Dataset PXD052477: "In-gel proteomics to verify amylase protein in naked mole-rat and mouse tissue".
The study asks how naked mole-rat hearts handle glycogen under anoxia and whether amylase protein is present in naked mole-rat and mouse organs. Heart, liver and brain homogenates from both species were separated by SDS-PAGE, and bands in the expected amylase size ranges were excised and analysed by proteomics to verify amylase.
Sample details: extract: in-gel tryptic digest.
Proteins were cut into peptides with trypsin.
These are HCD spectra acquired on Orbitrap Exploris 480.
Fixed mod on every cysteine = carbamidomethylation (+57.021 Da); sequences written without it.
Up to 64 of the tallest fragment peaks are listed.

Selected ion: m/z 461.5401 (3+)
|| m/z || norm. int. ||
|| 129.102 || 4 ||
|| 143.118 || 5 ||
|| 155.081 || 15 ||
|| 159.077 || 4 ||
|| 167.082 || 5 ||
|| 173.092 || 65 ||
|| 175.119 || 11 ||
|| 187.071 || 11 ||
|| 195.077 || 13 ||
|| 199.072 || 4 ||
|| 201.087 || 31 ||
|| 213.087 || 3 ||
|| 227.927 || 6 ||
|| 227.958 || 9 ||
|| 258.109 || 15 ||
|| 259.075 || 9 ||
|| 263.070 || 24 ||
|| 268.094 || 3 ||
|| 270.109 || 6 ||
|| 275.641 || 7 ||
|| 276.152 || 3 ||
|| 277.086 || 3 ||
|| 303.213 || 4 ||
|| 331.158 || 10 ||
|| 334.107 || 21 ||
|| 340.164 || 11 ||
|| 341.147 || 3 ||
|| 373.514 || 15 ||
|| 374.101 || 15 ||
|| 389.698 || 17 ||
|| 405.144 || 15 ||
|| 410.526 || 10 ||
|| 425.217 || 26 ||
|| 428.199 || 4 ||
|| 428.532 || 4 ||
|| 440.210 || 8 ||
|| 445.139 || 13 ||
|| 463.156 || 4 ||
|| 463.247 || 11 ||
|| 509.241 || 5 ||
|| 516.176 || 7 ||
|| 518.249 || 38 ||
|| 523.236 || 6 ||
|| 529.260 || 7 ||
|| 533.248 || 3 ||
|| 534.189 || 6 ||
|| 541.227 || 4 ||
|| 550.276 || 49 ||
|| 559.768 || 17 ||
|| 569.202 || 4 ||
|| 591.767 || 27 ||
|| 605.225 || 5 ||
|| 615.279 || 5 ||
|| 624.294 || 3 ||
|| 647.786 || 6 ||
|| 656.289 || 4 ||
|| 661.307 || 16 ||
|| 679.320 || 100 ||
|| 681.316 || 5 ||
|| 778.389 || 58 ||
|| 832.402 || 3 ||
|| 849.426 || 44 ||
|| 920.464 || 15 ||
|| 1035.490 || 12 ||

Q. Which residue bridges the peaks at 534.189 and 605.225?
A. Delta = 71.036; match: alanine (A) (residue mass 71.037).

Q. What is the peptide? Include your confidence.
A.
1) AEM[+15.9949]DAAVESCKR (0.99)

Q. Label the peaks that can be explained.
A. 679.32 = y_5, 173.09 = a_2, 778.39 = y_6, 550.28 = y_4, 849.43 = y_7, 518.25 = y_9++, 201.09 = b_2, 591.77 = y_10++, 425.22 = y_7++, 263.07 = int M[+15.9949]D, 334.11 = int M[+15.9949]DA, 559.77 = y_10-CH4SO++, 389.70 = y_6++, 661.31 = y_5-H2O, 258.11 = int DAA, 920.46 = y_8, 405.14 = int M[+15.9949]DAA, 445.14 = b_4-H2O, 1035.49 = y_9, 463.25 = y_3, 340.16 = y_5++, 175.12 = y_1, 187.07 = int DA, 331.16 = y_5-H2O++, 259.08 = int EM[+15.9949]-H2O, 440.21 = p-CH4SO+++, 516.18 = b_5-H2O, 275.64 = y_4++, 534.19 = b_5, 605.23 = b_6, 509.24 = y_9-H2O++, 159.08 = int DA-CO, 303.21 = y_2, 541.23 = b_6-CH4SO, 656.29 = y_11++, 277.09 = int EM[+15.9949], 832.40 = y_7-NH3, 533.25 = y_4-NH3

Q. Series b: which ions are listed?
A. b2, b5 and b6.

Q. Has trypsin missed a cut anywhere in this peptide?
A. 1 missed: after K11.

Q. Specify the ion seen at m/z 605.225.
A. m/z 605.225 represents b_6, namely the first 6 residues (AEMDAA), charge 1+.

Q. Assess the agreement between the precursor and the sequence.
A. Theory gives m/z 461.5395; the error is then +1.4 ppm.